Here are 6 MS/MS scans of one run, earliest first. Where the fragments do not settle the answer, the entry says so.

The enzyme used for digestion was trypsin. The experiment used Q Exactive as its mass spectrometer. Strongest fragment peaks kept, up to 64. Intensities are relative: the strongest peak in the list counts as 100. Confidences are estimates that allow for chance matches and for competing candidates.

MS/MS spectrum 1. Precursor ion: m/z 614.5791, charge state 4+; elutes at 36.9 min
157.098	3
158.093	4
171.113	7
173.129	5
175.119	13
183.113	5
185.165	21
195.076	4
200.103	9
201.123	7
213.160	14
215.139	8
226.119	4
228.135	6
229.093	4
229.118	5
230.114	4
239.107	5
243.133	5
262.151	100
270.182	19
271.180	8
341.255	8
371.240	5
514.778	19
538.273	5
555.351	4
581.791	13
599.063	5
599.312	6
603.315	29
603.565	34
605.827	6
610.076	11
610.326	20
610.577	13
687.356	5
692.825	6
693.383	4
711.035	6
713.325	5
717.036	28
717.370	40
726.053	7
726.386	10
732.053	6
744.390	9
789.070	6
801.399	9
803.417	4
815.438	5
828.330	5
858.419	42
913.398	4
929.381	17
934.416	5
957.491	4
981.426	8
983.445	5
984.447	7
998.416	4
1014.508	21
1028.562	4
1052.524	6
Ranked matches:
- QEISSSPC(+57.02)VIKVIGVGGGGGNAVNR, probability 0.90
Modifications: carbamidomethylation on C8; Theoretical neutral mass: 2454.2649 Da
Fragment assignments:
157.098	3	n/a
158.093	4	y1-17
171.113	7	n/a
173.129	5	n/a
175.119	13	y1
183.113	5	n/a
185.165	21	n/a
195.076	4	n/a
200.103	9	n/a
201.123	7	n/a
213.160	14	n/a
215.139	8	n/a
226.119	4	n/a
228.135	6	n/a
229.093	4	n/a
229.118	5	n/a
230.114	4	a2
239.107	5	n/a
243.133	5	n/a
262.151	100	n/a
270.182	19	n/a
271.180	8	n/a
341.255	8	n/a
371.240	5	n/a
514.778	19	n/a
538.273	5	n/a
555.351	4	n/a
581.791	13	n/a
599.063	5	n/a
599.312	6	n/a
603.315	29	n/a
603.565	34	n/a
605.827	6	n/a
610.076	11	precursor-18^4
610.326	20	precursor-18^4 iso1
610.577	13	precursor-18^4 iso2
687.356	5	y7
692.825	6	n/a
693.383	4	n/a
711.035	6	n/a
713.325	5	n/a
717.036	28	n/a
717.370	40	n/a
726.053	7	n/a
726.386	10	n/a
732.053	6	n/a
744.390	9	n/a
789.070	6	n/a
801.399	9	y9
803.417	4	n/a
815.438	5	n/a
828.330	5	n/a
858.419	42	y10
913.398	4	n/a
929.381	17	n/a
934.416	5	n/a
957.491	4	y11
981.426	8	n/a
983.445	5	n/a
984.447	7	n/a
998.416	4	n/a
1014.508	21	y12
1028.562	4	n/a
1052.524	6	n/a

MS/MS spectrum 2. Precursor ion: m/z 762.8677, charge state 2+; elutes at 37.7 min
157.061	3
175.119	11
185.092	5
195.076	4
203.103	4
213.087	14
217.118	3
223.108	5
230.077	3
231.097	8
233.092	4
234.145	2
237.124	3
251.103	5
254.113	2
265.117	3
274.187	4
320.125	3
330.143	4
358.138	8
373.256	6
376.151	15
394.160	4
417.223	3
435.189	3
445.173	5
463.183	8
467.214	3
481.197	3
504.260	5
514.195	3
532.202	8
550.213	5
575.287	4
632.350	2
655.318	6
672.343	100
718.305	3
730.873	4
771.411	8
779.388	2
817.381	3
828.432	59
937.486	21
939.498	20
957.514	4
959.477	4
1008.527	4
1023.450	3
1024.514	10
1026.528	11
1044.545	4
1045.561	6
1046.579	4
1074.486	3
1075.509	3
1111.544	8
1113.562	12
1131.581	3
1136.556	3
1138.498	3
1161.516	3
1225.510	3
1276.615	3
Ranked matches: unassigned

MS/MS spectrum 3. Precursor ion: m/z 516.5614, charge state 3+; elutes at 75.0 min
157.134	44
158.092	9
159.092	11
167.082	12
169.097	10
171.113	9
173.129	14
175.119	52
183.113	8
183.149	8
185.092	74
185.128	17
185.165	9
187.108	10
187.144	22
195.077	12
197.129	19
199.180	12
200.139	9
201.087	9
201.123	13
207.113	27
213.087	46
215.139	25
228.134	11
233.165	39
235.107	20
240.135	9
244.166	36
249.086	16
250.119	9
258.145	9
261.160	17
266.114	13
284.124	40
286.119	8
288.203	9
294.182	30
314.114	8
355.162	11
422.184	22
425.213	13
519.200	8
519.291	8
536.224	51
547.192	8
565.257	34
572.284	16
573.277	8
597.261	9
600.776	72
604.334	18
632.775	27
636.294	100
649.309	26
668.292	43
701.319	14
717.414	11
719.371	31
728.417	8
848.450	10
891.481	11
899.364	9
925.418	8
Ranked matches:
- DPAAVM(+15.99)FEINSC(+57.02)R with a sodium ion in place of a proton (+21.982 Da) (unlocalised), probability 0.90
Fragment assignments:
157.134	44	n/a
158.092	9	y1-17
159.092	11	n/a
167.082	12	n/a
169.097	10	n/a
171.113	9	n/a
173.129	14	n/a
175.119	52	y1
183.113	8	n/a
183.149	8	n/a
185.092	74	a2
185.128	17	n/a
185.165	9	n/a
187.108	10	n/a
187.144	22	n/a
195.077	12	b2-18
197.129	19	n/a
199.180	12	n/a
200.139	9	n/a
201.087	9	n/a
201.123	13	n/a
207.113	27	n/a
213.087	46	b2
215.139	25	n/a
228.134	11	n/a
233.165	39	n/a
235.107	20	n/a
240.135	9	internal PAA
244.166	36	n/a
249.086	16	n/a
250.119	9	n/a
258.145	9	n/a
261.160	17	n/a
266.114	13	b3-18
284.124	40	b3
286.119	8	n/a
288.203	9	n/a
294.182	30	n/a
314.114	8	n/a
355.162	11	b4
422.184	22	y3
425.213	13	n/a
519.200	8	y4-17
519.291	8	n/a
536.224	51	y4
547.192	8	n/a
565.257	34	y9-64^2
572.284	16	n/a
573.277	8	n/a
597.261	9	y9^2
600.776	72	y10-64^2
604.334	18	n/a
632.775	27	y10^2
636.294	100	y11-64^2
649.309	26	y5
668.292	43	y11^2
701.319	14	n/a
717.414	11	n/a
719.371	31	n/a
728.417	8	n/a
848.450	10	n/a
891.481	11	n/a
899.364	9	b8
925.418	8	n/a

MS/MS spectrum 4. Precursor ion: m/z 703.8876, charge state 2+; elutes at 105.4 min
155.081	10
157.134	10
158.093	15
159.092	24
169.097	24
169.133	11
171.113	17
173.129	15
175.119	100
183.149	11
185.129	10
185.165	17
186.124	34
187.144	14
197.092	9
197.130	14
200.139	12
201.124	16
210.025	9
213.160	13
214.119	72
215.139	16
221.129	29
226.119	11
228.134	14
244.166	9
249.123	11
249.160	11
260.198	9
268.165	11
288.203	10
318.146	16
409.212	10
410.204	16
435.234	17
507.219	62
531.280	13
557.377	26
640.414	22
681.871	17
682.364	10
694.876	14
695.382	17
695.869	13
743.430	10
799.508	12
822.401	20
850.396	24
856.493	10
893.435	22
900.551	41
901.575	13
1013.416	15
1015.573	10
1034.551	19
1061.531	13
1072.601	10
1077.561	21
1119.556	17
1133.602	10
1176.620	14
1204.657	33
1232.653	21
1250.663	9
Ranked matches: none found

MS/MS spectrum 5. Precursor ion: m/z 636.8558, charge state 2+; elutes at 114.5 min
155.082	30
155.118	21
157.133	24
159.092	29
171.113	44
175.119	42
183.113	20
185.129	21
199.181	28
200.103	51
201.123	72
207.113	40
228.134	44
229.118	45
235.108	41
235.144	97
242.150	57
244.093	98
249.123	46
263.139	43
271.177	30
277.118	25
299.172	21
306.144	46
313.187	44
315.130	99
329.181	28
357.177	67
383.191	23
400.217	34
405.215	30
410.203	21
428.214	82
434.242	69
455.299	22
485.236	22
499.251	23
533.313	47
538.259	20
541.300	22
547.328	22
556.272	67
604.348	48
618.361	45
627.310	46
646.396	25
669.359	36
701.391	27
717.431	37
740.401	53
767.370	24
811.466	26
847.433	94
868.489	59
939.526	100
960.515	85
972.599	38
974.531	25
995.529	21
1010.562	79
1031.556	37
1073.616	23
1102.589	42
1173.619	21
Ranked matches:
- IAGADILIM(+15.99)PSR, probability 0.50
- IAGADILLM(+15.99)PSR, probability 0.50
Fragment assignments (first sequence):
155.082	30	n/a
155.118	21	n/a
157.133	24	a2
159.092	29	n/a
171.113	44	n/a
175.119	42	y1
183.113	20	n/a
185.129	21	b2
199.181	28	n/a
200.103	51	n/a
201.123	72	n/a
207.113	40	n/a
228.134	44	n/a
229.118	45	n/a
235.108	41	n/a
235.144	97	n/a
242.150	57	b3
244.093	98	n/a
249.123	46	n/a
263.139	43	n/a
271.177	30	n/a
277.118	25	n/a
299.172	21	n/a
306.144	46	n/a
313.187	44	b4
315.130	99	n/a
329.181	28	n/a
357.177	67	n/a
383.191	23	n/a
400.217	34	a5
405.215	30	n/a
410.203	21	b5-18
428.214	82	b5
434.242	69	n/a
455.299	22	n/a
485.236	22	n/a
499.251	23	n/a
533.313	47	n/a
538.259	20	n/a
541.300	22	b6
547.328	22	n/a
556.272	67	n/a
604.348	48	n/a
618.361	45	n/a
627.310	46	n/a
646.396	25	n/a
669.359	36	n/a
701.391	27	n/a
717.431	37	n/a
740.401	53	n/a
767.370	24	n/a
811.466	26	n/a
847.433	94	n/a
868.489	59	n/a
939.526	100	n/a
960.515	85	y8
972.599	38	n/a
974.531	25	n/a
995.529	21	n/a
1010.562	79	n/a
1031.556	37	y9
1073.616	23	n/a
1102.589	42	n/a
1173.619	21	n/a

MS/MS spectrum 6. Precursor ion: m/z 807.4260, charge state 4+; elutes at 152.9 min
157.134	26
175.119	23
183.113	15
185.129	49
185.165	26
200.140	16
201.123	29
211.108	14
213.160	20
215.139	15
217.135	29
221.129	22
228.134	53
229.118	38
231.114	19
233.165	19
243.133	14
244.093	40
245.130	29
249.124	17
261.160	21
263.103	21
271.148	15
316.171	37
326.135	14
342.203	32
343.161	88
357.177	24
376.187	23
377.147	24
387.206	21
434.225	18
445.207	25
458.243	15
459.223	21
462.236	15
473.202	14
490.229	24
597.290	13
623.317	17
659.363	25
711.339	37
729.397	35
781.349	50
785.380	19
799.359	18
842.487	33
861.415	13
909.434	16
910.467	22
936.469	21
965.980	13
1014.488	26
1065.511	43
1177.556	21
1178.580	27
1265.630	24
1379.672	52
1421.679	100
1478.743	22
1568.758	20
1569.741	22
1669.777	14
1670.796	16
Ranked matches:
- IAMLAATGLIVQDLFTFPFYSKW(+15.99)YTGEK, probability 0.40
- other, probability 0.60
Fragment assignments:
157.134	26	a2
175.119	23	n/a
183.113	15	n/a
185.129	49	b2
185.165	26	n/a
200.140	16	n/a
201.123	29	n/a
211.108	14	n/a
213.160	20	n/a
215.139	15	n/a
217.135	29	n/a
221.129	22	n/a
228.134	53	n/a
229.118	38	n/a
231.114	19	n/a
233.165	19	n/a
243.133	14	n/a
244.093	40	n/a
245.130	29	n/a
249.124	17	n/a
261.160	21	n/a
263.103	21	n/a
271.148	15	n/a
316.171	37	b3
326.135	14	n/a
342.203	32	n/a
343.161	88	internal VQD
357.177	24	internal QDL
376.187	23	internal DLF
377.147	24	n/a
387.206	21	internal AMLA
434.225	18	y4
445.207	25	n/a
458.243	15	n/a
459.223	21	n/a
462.236	15	n/a
473.202	14	n/a
490.229	24	n/a
597.290	13	y5
623.317	17	internal PFYSK
659.363	25	n/a
711.339	37	y11^2
729.397	35	b8
781.349	50	y6-18
785.380	19	n/a
799.359	18	y6
842.487	33	b9
861.415	13	n/a
909.434	16	y7-18
910.467	22	n/a
936.469	21	n/a
965.980	13	n/a
1014.488	26	y8
1065.511	43	n/a
1177.556	21	y9
1178.580	27	n/a
1265.630	24	n/a
1379.672	52	n/a
1421.679	100	y11
1478.743	22	n/a
1568.758	20	y12
1569.741	22	n/a
1669.777	14	y13
1670.796	16	n/a